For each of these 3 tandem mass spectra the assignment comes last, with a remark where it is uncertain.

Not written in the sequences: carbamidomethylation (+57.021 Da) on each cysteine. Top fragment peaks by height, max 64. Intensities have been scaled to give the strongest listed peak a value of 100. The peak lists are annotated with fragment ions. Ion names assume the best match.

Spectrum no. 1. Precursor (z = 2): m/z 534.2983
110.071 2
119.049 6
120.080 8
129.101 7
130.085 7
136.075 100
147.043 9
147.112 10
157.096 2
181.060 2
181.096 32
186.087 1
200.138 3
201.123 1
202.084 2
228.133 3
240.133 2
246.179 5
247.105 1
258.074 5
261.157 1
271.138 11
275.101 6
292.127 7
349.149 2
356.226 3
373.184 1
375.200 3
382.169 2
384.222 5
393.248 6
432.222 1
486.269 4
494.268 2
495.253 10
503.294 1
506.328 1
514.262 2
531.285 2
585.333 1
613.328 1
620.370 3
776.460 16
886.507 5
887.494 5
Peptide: none found

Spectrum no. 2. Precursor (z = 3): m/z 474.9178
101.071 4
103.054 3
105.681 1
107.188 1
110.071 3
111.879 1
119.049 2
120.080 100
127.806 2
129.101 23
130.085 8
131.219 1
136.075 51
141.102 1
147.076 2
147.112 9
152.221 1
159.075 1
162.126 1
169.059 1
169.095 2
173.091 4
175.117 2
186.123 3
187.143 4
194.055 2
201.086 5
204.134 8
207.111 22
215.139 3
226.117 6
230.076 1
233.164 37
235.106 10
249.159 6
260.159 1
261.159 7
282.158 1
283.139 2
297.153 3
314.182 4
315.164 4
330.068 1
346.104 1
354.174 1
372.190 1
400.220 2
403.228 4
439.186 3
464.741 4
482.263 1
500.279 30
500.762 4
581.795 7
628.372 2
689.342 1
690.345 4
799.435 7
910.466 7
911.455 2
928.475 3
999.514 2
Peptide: unassigned

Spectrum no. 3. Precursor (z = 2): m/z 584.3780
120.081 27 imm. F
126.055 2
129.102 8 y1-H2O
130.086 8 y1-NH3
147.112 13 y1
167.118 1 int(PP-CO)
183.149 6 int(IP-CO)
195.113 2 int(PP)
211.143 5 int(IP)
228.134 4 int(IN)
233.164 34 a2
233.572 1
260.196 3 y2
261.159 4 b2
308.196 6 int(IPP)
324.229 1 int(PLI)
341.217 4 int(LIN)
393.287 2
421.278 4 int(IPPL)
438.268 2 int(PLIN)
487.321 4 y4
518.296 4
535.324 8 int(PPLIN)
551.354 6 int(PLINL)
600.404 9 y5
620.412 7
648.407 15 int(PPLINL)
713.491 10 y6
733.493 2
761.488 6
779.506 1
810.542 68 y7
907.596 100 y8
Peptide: FIPPLINLLK
Est. probability: 99%
Modifications: none; Calculated mass: 1166.7427 Da; Bond coverage: 7 of 9; Protein match: V-type proton ATPase subunit H (DASC09_052180, A0AAV5QSK7); Residues the ladder does not order: F1-I2, N7-L8

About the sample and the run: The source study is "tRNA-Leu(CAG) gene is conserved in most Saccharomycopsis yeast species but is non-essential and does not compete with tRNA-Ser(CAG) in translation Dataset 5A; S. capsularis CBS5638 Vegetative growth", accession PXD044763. organism=Saccharomycopsis capsularis. Peptides were generated by digestion with trypsin. Acquisition instrument: Q Exactive. The peak lists were processed by MaxQuant, which moves fragments of known charge to their 1+ m/z.